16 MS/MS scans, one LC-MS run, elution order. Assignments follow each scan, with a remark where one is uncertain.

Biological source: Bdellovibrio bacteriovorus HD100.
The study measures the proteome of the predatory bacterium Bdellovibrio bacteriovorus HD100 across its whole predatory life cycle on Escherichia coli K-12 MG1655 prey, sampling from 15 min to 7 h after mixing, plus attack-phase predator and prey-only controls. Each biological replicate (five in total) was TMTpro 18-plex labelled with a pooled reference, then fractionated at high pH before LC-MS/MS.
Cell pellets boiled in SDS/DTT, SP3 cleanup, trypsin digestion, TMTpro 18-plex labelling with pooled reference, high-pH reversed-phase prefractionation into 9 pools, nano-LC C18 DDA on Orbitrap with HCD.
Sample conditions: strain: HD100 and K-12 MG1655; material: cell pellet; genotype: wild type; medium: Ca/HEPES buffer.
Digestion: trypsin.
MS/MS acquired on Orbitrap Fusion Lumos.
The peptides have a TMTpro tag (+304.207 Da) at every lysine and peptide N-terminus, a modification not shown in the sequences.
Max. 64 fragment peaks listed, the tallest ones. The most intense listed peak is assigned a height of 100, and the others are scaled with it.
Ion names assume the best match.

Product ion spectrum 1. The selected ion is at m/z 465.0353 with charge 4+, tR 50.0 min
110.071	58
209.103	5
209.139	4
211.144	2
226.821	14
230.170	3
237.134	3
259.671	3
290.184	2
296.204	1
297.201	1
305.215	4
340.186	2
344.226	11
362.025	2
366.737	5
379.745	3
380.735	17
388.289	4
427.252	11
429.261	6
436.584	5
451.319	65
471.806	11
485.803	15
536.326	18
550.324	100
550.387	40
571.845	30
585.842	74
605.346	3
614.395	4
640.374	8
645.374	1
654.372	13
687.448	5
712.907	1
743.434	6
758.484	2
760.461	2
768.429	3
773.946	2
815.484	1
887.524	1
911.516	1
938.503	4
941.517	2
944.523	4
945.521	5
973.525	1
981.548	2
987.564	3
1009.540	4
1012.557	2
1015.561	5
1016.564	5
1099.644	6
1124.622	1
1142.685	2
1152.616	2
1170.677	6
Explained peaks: 110.07 is imm. H, 209.10 is internal-AH, 209.14 is internal-HV-CO, 211.14 is internal-PI, 237.13 is internal-HV, 259.67 is b2(2+), 305.22 is whole tag, 340.19 is internal-LEP, 344.23 is y3(2+), 379.75 is y4(2+), 380.74 is b4(2+), 429.26 is b5(2+), 436.58 is b9(3+), 451.32 is y1, 485.80 is b6(2+), 550.32 is b7(2+), 550.39 is y2, 585.84 is b8(2+), 605.35 is y8-NH3(2+), 614.40 is b3-NH3, 654.37 is b9(2+), 687.45 is y3, 743.43 is b4-NH3, 758.48 is y4, 760.46 is b4, 887.52 is y5, 1099.64 is b7, 1142.69 is a8, 1170.68 is b8
Candidate: GRLEPIEAHVK (99%)
Chemical formula: C71[13C]14H143N19[15N]4O22
Bond coverage: 8 of 10
From protein: Dipeptidyl anminopeptidase (Bd2519, Q6MK90)
Position in protein: 638-648
Taxon: Bdellovibrio bacteriovorus
Neutral mass: 1856.112 Da
Residues whose order the peaks leave open: G1-R2, L3-E4

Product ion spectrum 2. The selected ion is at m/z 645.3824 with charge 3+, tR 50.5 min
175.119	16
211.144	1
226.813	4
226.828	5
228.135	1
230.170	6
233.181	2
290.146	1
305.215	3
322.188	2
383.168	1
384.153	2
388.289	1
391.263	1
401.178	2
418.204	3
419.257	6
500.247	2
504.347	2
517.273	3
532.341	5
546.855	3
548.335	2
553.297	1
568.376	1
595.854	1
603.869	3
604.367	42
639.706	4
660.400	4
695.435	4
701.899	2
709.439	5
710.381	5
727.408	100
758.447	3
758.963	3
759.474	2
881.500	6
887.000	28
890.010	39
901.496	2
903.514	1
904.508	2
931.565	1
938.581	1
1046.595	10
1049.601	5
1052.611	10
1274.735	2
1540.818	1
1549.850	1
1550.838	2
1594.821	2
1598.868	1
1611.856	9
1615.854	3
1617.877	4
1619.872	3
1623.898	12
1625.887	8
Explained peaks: 175.12 is y1, 211.14 is internal-PI, 228.14 is internal-VQ, 290.15 is y2, 305.22 is whole tag, 391.26 is a1, 401.18 is y3-NH3, 418.20 is y3, 419.26 is b1, 500.25 is y4-NH3, 504.35 is a2, 517.27 is y4, 532.34 is b2, 546.86 is b4(2+), 548.34 is internal-KD, 553.30 is internal-PIVQD, 595.85 is b5-NH3(2+), 604.37 is b5(2+), 639.71 is precursor-NH3(3+), 660.40 is b3, 701.90 is y9(2+), 709.44 is b7(2+), 710.38 is y6-NH3, 727.41 is y6, 758.45 is y10(2+), 758.96 is b8(2+), 1274.74 is y8
Candidate: NLQKDPIVQDR (99%)
Chemical formula: C72[13C]14H146N20[15N]4O25
Bond coverage: 9 of 10
From protein: peptidylprolyl isomerase (ppiD, Q6MRQ5)
Position in protein: 75-85
Taxon: Bdellovibrio bacteriovorus
Neutral mass: 1933.125 Da
Residues whose order the peaks leave open: P6-I7

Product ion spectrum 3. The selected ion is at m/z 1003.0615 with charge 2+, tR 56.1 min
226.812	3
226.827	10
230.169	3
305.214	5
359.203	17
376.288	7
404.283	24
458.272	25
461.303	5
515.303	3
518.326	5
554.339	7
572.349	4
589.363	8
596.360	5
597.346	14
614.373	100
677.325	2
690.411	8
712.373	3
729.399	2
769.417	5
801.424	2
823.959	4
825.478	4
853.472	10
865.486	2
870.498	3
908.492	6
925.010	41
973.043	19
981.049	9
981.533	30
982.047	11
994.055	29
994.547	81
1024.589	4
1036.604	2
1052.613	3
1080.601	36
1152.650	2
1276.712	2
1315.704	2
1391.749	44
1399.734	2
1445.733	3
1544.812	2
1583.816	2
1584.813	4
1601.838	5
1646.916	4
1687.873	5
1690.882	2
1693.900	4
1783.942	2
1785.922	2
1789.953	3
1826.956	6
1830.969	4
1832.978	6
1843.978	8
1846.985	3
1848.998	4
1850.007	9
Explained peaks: 305.21 is whole tag, 359.20 is y3, 376.29 is a1, 404.28 is b1, 461.30 is b2, 515.30 is y4, 518.33 is b3, 589.36 is b4, 596.36 is y5-H2O, 597.35 is y5-NH3, 614.37 is y5, 690.41 is b5, 712.37 is y6-NH3, 729.40 is y6, 801.42 is y15(2+), 823.96 is b13(2+), 825.48 is a6, 853.47 is b6, 908.49 is y8-NH3, 981.53 is b7, 994.06 is precursor-H2O(2+), 994.55 is precursor-NH3(2+), 1024.59 is y9, 1080.60 is b8, 1152.65 is y10, 1276.71 is b10, 1315.70 is y11, 1391.75 is b11, 1399.73 is y12-NH3, 1544.81 is y14, 1583.82 is y15-H2O, 1584.81 is y15-NH3, 1601.84 is y15, 1646.92 is b13
Candidate: VGGATYQVPVDVRPSR (99%)
Chemical formula: C82[13C]7H146N24[15N]2O26
Bond coverage: 12 of 15
From protein: Small ribosomal subunit protein uS7 (rpsG, Q6MJ12)
Position in protein: 81-96
Taxon: Bdellovibrio bacteriovorus
Neutral mass: 2004.108 Da
Residues whose order the peaks leave open: P9-V10, P14-R16

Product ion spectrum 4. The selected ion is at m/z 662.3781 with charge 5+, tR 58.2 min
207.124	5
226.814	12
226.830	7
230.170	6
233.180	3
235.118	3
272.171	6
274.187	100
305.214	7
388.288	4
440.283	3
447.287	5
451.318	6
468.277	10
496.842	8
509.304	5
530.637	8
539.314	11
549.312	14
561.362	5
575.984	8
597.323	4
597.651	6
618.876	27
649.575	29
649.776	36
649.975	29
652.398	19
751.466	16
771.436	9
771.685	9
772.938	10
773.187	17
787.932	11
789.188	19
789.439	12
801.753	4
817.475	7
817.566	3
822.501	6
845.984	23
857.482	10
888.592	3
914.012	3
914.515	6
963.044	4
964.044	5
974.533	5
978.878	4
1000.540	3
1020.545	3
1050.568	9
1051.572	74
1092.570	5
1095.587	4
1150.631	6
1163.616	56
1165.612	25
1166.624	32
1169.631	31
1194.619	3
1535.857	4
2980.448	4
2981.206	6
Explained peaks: 272.17 is y2, 305.21 is whole tag, 447.29 is b2, 496.84 is b4(2+), 561.36 is b5(2+), 597.32 is b11(3+), 618.88 is b6(2+), 649.58 is precursor-CH4SO(5+), 649.78 is precursor-CH4SO(5+)+i, 649.98 is precursor-CH4SO(5+)+2i, 817.48 is y12(2+), 817.57 is y4, 845.98 is y13(2+), 888.59 is y5, 914.52 is y14(2+), 963.04 is y15(2+)
Candidate: AAIKEDM[Oxidation]PHGDVTTESLALKPR (90%)
Chemical formula: C126[13C]21H246N32[15N]6O44S
Bond coverage: 12 of 21
From protein: Probable nicotinate-nucleotide pyrophosphorylase [carboxylating] (nadC, Q6MJL3)
Position in protein: 9-30
Taxon: Bdellovibrio bacteriovorus
Neutral mass: 3306.854 Da
Residues whose order the peaks leave open: A1-A2, I3-K4, V12-L17, L19-K20, P21-R22
Probable second peptide in the scan: YAIVANDVR (2+, m/z 662.88): 274.19 is y2, 539.31 is b2, 652.40 is b3, 751.47 is b4, 822.50 is b5, 857.48 is y8, 1051.57 is b7

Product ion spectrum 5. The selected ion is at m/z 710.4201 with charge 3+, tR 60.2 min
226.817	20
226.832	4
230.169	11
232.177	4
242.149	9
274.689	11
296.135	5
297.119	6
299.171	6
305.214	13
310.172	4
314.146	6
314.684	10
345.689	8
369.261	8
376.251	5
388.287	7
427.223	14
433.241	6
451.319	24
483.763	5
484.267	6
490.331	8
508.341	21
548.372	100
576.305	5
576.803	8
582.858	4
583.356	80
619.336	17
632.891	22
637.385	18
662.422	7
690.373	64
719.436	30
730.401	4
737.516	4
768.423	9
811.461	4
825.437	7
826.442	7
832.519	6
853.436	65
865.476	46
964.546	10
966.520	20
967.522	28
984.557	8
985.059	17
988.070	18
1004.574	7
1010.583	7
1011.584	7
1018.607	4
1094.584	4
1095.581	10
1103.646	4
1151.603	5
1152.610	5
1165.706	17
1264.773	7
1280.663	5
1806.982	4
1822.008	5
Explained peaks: 305.21 is whole tag, 369.26 is b1(2+), 427.22 is y9(3+), 433.24 is y5(2+), 451.32 is y1, 490.33 is y2-H2O, 508.34 is y2, 583.36 is b5(2+), 632.89 is b6(2+), 637.39 is y3, 737.52 is b1, 768.42 is y4, 811.46 is b9(2+), 865.48 is y5, 964.55 is y6, 1165.71 is b5, 1264.77 is b6
Candidate: KIEADVPMEGK (99%)
Chemical formula: C76[13C]21H164N16[15N]6O27S
Bond coverage: 8 of 10
From protein: Lipoprotein (Bd1804, Q6MM41)
Position in protein: 234-244
Taxon: Bdellovibrio bacteriovorus
Neutral mass: 2128.238 Da
Residues whose order the peaks leave open: E3-D5

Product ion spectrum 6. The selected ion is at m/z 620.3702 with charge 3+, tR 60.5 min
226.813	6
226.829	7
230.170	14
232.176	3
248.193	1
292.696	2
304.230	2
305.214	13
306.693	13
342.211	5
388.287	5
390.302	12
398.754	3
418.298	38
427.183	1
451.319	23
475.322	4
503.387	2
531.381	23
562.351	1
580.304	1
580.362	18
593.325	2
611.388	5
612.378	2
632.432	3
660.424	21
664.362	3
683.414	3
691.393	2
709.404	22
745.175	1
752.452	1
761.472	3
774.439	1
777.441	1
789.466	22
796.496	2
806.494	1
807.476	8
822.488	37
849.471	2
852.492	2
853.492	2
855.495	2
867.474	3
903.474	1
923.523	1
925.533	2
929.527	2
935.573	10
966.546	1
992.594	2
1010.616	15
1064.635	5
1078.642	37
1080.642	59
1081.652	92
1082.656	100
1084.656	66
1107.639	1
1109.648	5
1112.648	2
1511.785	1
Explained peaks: 305.21 is whole tag, 306.69 is b3(2+), 342.21 is b4(2+), 398.75 is b5(2+), 451.32 is y1, 475.32 is b2, 612.38 is b3, 683.41 is b4, 752.45 is y4, 796.50 is b5, 849.47 is y5-H2O, 867.47 is y5, 966.55 is y6, 1107.64 is b8
Candidate: GLHALPVDDSVK (90%)
Chemical formula: C71[13C]14H141N17[15N]4O24
Bond coverage: 8 of 11
From protein: Putative octaprenyl-diphosphate synthase (Bd1723, Q6MMB3)
Position in protein: 122-133
Taxon: Bdellovibrio bacteriovorus
Neutral mass: 1858.089 Da
Residues whose order the peaks leave open: G1-L2, D9-V11

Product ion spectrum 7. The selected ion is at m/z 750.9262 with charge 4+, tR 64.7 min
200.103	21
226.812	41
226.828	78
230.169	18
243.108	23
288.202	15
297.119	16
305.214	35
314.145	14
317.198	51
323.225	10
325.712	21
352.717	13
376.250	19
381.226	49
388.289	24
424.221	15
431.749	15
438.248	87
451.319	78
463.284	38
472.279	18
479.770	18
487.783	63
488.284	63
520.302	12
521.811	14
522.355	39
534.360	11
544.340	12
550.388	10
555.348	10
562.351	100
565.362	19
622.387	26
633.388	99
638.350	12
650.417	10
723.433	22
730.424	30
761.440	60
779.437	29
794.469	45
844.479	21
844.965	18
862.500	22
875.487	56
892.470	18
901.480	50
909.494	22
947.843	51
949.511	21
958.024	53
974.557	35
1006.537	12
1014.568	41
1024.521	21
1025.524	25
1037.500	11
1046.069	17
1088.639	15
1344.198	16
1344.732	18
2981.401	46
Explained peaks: 305.21 is whole tag, 314.15 is internal-AQN, 376.25 is b1, 451.32 is y1, 463.28 is b2, 534.36 is a3, 544.34 is b3-H2O, 562.35 is b3, 565.36 is y2, 622.39 is y3, 633.39 is b4, 723.43 is y4, 761.44 is b5, 779.44 is y9(2+), 794.47 is y5, 875.49 is b6, 892.47 is y6-NH3, 909.49 is y6, 974.56 is b7, 1024.52 is y7, 1025.52 is y7+i
Candidate: ASVAQNVILNETKDDATGNK (99%)
Chemical formula: C110[13C]21H221N29[15N]6O43
Bond coverage: 15 of 19
From protein: Major outer membrane protein (Bd0427, Q6MQN4)
Position in protein: 286-305
Taxon: Bdellovibrio bacteriovorus
Neutral mass: 2999.676 Da
Residues whose order the peaks leave open: I8-E11, T12-K13

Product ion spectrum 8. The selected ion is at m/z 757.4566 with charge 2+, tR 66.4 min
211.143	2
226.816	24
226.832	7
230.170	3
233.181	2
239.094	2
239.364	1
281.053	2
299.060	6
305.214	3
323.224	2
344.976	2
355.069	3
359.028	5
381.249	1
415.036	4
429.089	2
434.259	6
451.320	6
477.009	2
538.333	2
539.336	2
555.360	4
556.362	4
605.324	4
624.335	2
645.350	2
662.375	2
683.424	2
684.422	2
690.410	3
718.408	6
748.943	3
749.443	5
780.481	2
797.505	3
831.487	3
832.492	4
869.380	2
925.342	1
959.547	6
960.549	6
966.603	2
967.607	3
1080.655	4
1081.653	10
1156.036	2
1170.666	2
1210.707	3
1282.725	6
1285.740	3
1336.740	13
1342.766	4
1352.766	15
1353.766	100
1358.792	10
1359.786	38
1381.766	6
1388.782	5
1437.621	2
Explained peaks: 305.21 is whole tag, 434.26 is b1, 538.33 is y5-NH3, 555.36 is y5, 605.32 is b3, 683.42 is y6, 690.41 is a4, 718.41 is b4, 748.94 is precursor-NH3(2+), 749.44 is precursor-NH3(2+)+i, 831.49 is b5, 959.55 is b6, 960.55 is b6+i, 966.60 is y9, 1080.66 is y10
Candidate: ENGILQPIVAR (90%)
Chemical formula: C61[13C]7H117N17[15N]2O19
Bond coverage: 6 of 10
From protein: Chromosome partitioning protein (parB, Q6MGM0)
Position in protein: 107-117
Taxon: Bdellovibrio bacteriovorus
Neutral mass: 1512.899 Da
Residues whose order the peaks leave open: P7-R11

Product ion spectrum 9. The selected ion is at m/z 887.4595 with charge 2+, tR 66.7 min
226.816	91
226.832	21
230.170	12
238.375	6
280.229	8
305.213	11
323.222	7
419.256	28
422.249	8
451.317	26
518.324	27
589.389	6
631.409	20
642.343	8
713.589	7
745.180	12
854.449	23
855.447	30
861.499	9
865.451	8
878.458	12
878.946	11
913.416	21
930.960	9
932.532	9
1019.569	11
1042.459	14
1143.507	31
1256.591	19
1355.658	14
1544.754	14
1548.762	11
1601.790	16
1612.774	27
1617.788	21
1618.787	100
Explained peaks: 305.21 is whole tag, 419.26 is b1, 518.32 is b2, 631.41 is b3, 861.50 is b5, 878.46 is precursor-H2O(2+), 878.95 is precursor-NH3(2+), 913.42 is y9, 932.53 is b6, 1019.57 is b7, 1042.46 is y10, 1143.51 is y11, 1256.59 is y12, 1355.66 is y13
Candidate: NVITEASYTMAGGR (99%)
Chemical formula: C69[13C]7H125N19[15N]2O25S
Bond coverage: 7 of 13
From protein: Uncharacterized protein (Bd0082, Q6MRJ7)
Position in protein: 93-106
Taxon: Bdellovibrio bacteriovorus
Neutral mass: 1772.904 Da
Residues whose order the peaks leave open: Y8-R14

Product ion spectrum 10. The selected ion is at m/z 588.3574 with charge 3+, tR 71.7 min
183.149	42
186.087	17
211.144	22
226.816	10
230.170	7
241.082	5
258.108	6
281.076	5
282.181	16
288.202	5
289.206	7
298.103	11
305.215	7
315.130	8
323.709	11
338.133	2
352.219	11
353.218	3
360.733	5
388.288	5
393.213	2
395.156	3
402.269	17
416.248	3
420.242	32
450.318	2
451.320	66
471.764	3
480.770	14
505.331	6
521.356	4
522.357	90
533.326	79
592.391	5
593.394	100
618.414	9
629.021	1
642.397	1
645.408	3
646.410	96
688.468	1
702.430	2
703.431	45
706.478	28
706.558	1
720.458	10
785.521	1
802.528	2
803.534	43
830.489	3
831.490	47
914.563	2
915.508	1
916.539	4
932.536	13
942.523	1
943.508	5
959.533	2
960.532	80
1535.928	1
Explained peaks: 183.15 is internal-PL-CO, 186.09 is internal-GQ, 211.14 is internal-PL, 258.11 is internal-QE, 282.18 is internal-PLA, 305.22 is whole tag, 315.13 is internal-GQE, 353.22 is internal-PLAA, 402.27 is y5(2+), 420.24 is b1, 451.32 is y1, 505.33 is a2, 522.36 is y2, 533.33 is b2, 593.39 is y3, 618.41 is a3, 646.41 is b3, 688.47 is y4-H2O, 703.43 is b4, 706.48 is y4, 803.53 is y5, 831.49 is b5, 914.56 is y6-H2O, 932.54 is a6, 942.52 is b6-H2O, 943.51 is b6-NH3, 960.53 is b6
Candidate: DLLGQEPLAAK (99%)
Chemical formula: C67[13C]14H137N15[15N]4O23
Bond coverage: 10 of 10
From protein: Phytoene dehydrogenase (Bd1724, Q6MMB2)
Position in protein: 285-295
Taxon: Bdellovibrio bacteriovorus
Neutral mass: 1762.050 Da
Residues whose order the peaks leave open: none

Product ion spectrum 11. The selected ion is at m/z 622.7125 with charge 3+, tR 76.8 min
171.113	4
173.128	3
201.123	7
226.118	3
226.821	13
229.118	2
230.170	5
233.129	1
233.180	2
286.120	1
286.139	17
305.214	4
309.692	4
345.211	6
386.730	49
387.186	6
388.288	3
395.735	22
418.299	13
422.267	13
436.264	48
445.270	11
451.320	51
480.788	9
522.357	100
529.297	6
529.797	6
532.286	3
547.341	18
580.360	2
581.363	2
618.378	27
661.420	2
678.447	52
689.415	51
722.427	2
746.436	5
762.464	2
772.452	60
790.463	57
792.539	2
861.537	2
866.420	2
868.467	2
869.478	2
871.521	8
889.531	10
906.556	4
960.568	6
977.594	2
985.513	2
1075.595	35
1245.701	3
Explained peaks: 171.11 is internal-VA, 173.13 is internal-TV-CO, 201.12 is internal-TV, 229.12 is internal-DL, 286.14 is internal-VAD, 305.21 is whole tag, 387.19 is internal-TVAD, 418.30 is b1, 445.27 is y6-NH3(2+), 451.32 is y1, 480.79 is y7-NH3(2+), 522.36 is y2, 547.34 is b2, 618.38 is b3, 661.42 is y4-NH3, 678.45 is y4, 689.42 is b4, 762.46 is a5, 772.45 is b5-H2O, 790.46 is b5, 861.54 is a6, 871.52 is b6-H2O, 889.53 is b6, 906.56 is y6, 960.57 is b7, 977.59 is y7, 1075.60 is b8, 1245.70 is b10
Candidate: LEAATVADLGVAK (99%)
Chemical formula: C71[13C]14H146N16[15N]4O25
Bond coverage: 12 of 12
From protein: Chaperonin GroEL (groEL, Q6MRI1)
Position in protein: 308-320
Taxon: Bdellovibrio bacteriovorus
Neutral mass: 1865.116 Da
Residues whose order the peaks leave open: none

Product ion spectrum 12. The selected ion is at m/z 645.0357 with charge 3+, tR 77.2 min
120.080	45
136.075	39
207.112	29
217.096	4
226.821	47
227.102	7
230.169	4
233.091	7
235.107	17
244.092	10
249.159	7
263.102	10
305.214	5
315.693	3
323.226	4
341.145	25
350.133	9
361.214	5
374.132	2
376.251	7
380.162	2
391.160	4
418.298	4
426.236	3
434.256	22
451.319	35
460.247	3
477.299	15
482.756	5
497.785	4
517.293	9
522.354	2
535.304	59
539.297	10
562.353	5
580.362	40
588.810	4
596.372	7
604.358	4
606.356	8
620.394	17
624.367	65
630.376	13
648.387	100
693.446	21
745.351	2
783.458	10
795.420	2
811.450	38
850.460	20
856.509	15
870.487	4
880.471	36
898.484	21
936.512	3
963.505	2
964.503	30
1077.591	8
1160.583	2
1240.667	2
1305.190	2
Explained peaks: 120.08 is imm. F, 136.08 is imm. Y, 305.21 is whole tag, 341.15 is internal-PEN, 376.25 is b1, 451.32 is y1, 477.30 is b2, 562.35 is y2-H2O, 580.36 is y2, 596.37 is a3, 606.36 is b3-H2O, 624.37 is b3, 693.45 is y3, 850.46 is b5, 856.51 is y4, 936.51 is a6, 964.50 is b6, 1077.59 is b7
Candidate: ATFPENIYIEK (99%)
Chemical formula: C78[13C]14H143N15[15N]4O25
Bond coverage: 9 of 10
From protein: DUF218 domain-containing protein (Bd1767, Q6MM75)
Position in protein: 144-154
Taxon: Bdellovibrio bacteriovorus
Neutral mass: 1932.085 Da
Residues whose order the peaks leave open: P4-E5

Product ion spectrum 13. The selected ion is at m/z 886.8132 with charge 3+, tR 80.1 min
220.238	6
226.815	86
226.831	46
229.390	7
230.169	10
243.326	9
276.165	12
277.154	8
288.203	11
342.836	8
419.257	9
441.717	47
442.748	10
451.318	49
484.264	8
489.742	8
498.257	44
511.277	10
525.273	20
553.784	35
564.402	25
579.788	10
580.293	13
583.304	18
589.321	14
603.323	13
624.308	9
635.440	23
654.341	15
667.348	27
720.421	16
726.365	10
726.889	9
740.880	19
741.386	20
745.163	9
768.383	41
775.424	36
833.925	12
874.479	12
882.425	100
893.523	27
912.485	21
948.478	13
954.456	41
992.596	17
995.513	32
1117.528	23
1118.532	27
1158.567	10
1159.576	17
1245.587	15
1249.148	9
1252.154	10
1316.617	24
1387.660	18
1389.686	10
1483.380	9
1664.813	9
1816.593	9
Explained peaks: 419.26 is b1, 451.32 is y1, 525.27 is b6(2+), 553.78 is b7(2+), 564.40 is y2, 603.32 is b8(2+), 635.44 is y3, 667.35 is b9(2+), 740.88 is b10(2+), 741.39 is b10(2+)+i, 775.42 is b4, 833.93 is b11(2+), 893.52 is y5, 912.49 is b5, 992.60 is y6
Candidate: NIQDHHGVQFWVEEALK (99%)
Chemical formula: C109[13C]14H186N28[15N]4O33
Bond coverage: 13 of 16
From protein: Glutathione S-transferase family protein (gst, Q6MIC7)
Position in protein: 198-214
Taxon: Bdellovibrio bacteriovorus
Neutral mass: 2657.418 Da
Residues whose order the peaks leave open: I2-D4
Probable second peptide in the scan: YDANNIYLAAQYTQTYNATR (3+, m/z 886.77): 276.17 is y2, 583.30 is b2, 624.31 is y5, 654.34 is b3, 768.38 is b4, 882.43 is b5, 954.46 is y8, 995.51 is b6, 1117.53 is y9, 1158.57 is b7, 1245.59 is y10, 1316.62 is y11, 1387.66 is y12

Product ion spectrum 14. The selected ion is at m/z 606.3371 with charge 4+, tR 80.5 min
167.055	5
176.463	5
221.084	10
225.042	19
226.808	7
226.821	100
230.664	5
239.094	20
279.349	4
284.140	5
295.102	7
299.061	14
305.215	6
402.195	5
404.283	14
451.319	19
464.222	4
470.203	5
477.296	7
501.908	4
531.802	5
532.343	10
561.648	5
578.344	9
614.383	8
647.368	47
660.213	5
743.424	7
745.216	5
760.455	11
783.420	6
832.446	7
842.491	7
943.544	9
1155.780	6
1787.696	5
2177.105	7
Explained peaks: 305.22 is whole tag, 404.28 is b1, 451.32 is y1, 470.20 is internal-PWGE, 531.80 is y6-H2O(2+), 532.34 is b2, 614.38 is y2, 647.37 is b3, 743.42 is y3, 760.46 is b4, 783.42 is y10(2+), 842.49 is y4, 943.54 is y5
Candidate: VQDIPWGELHTVEYK (99%)
Chemical formula: C100[13C]14H174N22[15N]4O31
Bond coverage: 10 of 14
From protein: Penicillin G acylase (Bd2313, Q6MKS0)
Position in protein: 618-632
Taxon: Bdellovibrio bacteriovorus
Neutral mass: 2421.319 Da
Residues whose order the peaks leave open: W6-H10

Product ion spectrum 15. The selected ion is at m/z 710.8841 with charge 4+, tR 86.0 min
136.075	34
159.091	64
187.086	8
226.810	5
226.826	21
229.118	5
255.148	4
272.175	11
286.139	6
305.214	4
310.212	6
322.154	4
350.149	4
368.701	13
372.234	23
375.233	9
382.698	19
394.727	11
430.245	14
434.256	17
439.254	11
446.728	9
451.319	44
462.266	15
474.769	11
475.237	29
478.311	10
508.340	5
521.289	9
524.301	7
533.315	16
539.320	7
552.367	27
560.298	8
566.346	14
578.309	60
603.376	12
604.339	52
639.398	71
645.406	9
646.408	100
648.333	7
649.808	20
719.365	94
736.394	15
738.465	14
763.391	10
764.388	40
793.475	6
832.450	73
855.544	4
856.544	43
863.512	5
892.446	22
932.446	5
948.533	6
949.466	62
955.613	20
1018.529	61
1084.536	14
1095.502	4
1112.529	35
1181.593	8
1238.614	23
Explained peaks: 305.21 is whole tag, 451.32 is y1, 566.35 is y2, 793.48 is y4, 948.53 is b7
Candidate: TAELSAAVDALAASTNQENLDK (60%); alternatively other (40%)
Neutral mass: 2839.507 Da
Probable second peptide in the scan: ESGWQGYWIDAASSLR (3+, m/z 710.69): 375.23 is y3, 462.27 is y4, 521.29 is b2, 578.31 is b3, 604.34 is y6, 719.37 is y7, 764.39 is b4, 832.45 is y8, 892.45 is b5, 949.47 is b6, 1018.53 is y9, 1112.53 is b7, 1181.59 is y10, 1238.61 is y11

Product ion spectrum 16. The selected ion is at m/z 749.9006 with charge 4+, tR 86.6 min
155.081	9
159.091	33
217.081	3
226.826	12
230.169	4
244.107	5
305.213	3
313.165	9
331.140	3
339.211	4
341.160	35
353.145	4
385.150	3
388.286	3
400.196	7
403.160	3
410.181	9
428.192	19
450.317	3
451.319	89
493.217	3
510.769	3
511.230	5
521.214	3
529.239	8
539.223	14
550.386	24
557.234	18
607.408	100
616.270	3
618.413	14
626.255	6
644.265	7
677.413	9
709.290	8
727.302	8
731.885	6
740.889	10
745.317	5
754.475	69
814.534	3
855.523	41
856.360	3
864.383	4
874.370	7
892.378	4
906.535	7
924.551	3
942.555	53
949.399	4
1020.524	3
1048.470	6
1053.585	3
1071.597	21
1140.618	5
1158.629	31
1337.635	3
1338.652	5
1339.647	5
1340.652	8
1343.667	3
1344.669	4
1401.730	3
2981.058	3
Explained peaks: 305.21 is whole tag, 339.21 is y3(2+), 451.32 is y1, 510.77 is y6(2+), 618.41 is b3, 677.41 is y3, 814.53 is b5, 1020.52 is y6
Candidate: SIIPVTDAGSIIGTDTMPMDPEK (60%); alternatively other (40%)
Neutral mass: 2995.573 Da